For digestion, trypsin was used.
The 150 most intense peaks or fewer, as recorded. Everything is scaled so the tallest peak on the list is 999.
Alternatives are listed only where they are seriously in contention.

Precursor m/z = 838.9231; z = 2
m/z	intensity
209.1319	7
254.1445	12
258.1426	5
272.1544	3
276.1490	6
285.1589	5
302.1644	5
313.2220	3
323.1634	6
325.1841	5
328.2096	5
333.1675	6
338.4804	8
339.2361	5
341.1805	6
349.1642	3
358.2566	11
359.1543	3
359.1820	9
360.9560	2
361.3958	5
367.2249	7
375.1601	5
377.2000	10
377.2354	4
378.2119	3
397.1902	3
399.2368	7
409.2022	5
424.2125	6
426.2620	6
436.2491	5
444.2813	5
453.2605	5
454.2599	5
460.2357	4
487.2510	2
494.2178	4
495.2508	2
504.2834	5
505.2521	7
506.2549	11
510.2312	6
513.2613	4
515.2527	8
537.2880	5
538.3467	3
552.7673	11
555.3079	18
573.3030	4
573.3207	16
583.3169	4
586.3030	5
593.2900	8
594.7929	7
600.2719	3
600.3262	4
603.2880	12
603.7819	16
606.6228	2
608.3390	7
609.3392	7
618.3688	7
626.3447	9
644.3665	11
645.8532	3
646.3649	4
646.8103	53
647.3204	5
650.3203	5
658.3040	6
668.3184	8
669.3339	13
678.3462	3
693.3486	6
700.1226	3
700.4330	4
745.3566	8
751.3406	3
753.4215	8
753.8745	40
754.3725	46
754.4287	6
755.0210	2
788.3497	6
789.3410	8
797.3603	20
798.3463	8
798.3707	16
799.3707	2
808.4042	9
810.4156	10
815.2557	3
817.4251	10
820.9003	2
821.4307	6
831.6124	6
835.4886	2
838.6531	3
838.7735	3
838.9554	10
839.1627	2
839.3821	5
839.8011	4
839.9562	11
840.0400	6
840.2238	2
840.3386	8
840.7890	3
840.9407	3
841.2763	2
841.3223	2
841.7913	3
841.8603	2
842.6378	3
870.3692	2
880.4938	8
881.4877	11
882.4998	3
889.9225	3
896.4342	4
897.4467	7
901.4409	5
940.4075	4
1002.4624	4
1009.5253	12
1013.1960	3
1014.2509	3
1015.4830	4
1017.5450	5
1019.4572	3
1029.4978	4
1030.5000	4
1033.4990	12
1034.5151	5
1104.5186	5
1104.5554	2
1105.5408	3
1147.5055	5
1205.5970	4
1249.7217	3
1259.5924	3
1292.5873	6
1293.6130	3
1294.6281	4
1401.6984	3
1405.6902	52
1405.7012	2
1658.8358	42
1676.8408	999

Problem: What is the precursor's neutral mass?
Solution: In daltons, 1675.832, from (m/z − 1.00728) × 2.

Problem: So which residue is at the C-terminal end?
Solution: Lysine, i.e. K.

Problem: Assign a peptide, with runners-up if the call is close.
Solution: GITISTAHVEYQTEK
Probability correct: 0.99

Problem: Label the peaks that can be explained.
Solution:
ion	m/z
y(2)	276.15
y(3)	377.20
y(4)	505.25
y(5)	668.32
y(6)	797.36
y(7)	896.43
y(8)	1033.50
y(9)	1104.52
y(9)²⁺	552.77
y(10)	1205.60
y(10)²⁺	603.29
y(11)	1292.59
y(11)²⁺	646.81
y(12)	1405.69
y(13)²⁺	753.87
y(14)²⁺	810.42
b(3)	272.15
b(6)	573.32
b(7)	644.37
b(9)	880.49
b(10)	1009.53
b(13)	1401.70
y(2)-H2O	258.14
y(4)-H2O	487.25
y(5)-H2O	650.32
y(8)-H2O	1015.48
y(13)-NH3²⁺	745.36
b(3)-H2O	254.14
b(5)-H2O	454.26
b(6)-H2O	555.31
b(7)-H2O	626.34
p	1676.84
y(13)²⁺ 13C	754.37
y(6) 13C	798.37
y(6) 13C2	799.37

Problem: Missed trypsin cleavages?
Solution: Count: 0.

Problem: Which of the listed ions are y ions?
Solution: y2, y3, y4, y5, y6, y7, y8, y9, y10, y11, y12, y13 and y14.